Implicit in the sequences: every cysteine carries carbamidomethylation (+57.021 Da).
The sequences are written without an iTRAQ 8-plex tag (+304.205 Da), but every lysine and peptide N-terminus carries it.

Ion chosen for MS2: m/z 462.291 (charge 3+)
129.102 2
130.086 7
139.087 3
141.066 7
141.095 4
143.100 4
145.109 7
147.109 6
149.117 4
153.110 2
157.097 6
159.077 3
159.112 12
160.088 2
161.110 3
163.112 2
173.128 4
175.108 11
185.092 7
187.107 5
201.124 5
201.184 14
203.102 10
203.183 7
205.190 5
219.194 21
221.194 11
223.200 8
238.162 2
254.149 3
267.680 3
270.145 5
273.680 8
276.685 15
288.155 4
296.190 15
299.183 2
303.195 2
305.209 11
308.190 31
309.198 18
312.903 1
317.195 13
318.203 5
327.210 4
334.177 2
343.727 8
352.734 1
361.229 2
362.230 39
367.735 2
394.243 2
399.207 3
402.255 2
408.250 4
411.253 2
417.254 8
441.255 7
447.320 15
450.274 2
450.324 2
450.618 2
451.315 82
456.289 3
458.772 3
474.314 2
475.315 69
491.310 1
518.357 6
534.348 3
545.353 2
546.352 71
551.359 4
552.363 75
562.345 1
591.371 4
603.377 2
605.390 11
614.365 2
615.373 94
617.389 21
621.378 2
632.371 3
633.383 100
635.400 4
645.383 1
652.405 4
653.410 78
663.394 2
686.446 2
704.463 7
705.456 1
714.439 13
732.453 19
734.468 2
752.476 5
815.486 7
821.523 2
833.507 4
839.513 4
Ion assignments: 451.315 is y1 | 552.363 is y2 | 276.685 is y2²⁺ | 653.410 is y3 | 327.210 is y3²⁺ | 752.476 is y4 | 839.513 is y5 | 362.230 is b1 | 475.315 is b2 | 546.352 is b3 | 633.383 is b4 | 732.453 is b5 | 534.348 is y2-H2O | 267.680 is y2-H2O²⁺ | 635.400 is y3-H2O | 318.203 is y3-H2O²⁺ | 734.468 is y4-H2O | 367.735 is y4-H2O²⁺ | 411.253 is y5-H2O²⁺ | 615.373 is b4-H2O | 714.439 is b5-H2O | 815.486 is b6-H2O | 447.320 is a2 | 518.357 is a3 | 605.390 is a4 | 456.289 is precursor-H2O³⁺ | 141.066 is AS-H2O internal | 159.077 is AS internal | 159.112 is SV-CO internal | 173.128 is VT-CO internal | 175.108 is TT-CO internal | 185.092 is TT-H2O internal | 187.107 is SV internal | 201.124 is VT internal | 203.102 is TT internal | 270.145 is SVT-H2O internal | 288.155 is SVT internal | 305.209 is intact tag
Peptide: GLASVTTK, secure
Modified residues: only the fixed ones; Chemical formula: C47[13C]14H109N15[15N]2O18; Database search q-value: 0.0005; Source protein: Agmatinase (PHATRDRAFT_40880, B7GCN5); Species: Phaeodactylum tricornutum; Precursor neutral mass: 1383.851 Da

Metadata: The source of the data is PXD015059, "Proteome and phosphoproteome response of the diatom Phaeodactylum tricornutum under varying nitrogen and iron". The analysed material came from Phaeodactylum tricornutum. Recorded for this sample: material: cells. The digestion used trypsin. The measurements were made on LTQ Orbitrap Velos.